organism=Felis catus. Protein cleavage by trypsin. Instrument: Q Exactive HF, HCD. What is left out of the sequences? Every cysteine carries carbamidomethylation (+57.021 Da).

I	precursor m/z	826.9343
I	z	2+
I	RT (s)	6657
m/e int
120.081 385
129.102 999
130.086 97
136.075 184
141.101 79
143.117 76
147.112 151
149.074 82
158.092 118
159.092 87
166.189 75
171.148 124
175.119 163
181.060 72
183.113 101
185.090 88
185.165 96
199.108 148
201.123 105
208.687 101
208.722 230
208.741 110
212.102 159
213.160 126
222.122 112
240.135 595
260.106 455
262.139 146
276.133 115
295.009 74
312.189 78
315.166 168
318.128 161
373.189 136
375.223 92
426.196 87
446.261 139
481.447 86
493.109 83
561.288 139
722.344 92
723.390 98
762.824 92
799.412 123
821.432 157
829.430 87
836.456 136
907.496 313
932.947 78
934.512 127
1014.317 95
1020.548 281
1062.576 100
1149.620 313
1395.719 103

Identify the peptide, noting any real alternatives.
EKGEFQLFLDALDK
Assignment confidence: 0.99
Close rivals: -

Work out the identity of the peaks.
| m/z | ion |
|---|---|
| 120.081 | imm F |
| 129.102 | y(1)-H2O |
| 130.086 | y(1)-NH3 |
| 147.112 | y(1) |
| 240.135 | b(2)-H2O |
| 262.139 | y(2) |
| 315.166 | b(3) |
| 375.223 | y(3) |
| 426.196 | b(4)-H2O |
| 446.261 | y(4) |
| 561.288 | y(5) |
| 821.432 | y(7) |
| 934.512 | y(8) |
| 1062.576 | y(9) |
| 1395.719 | y(12) |

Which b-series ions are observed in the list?
b3.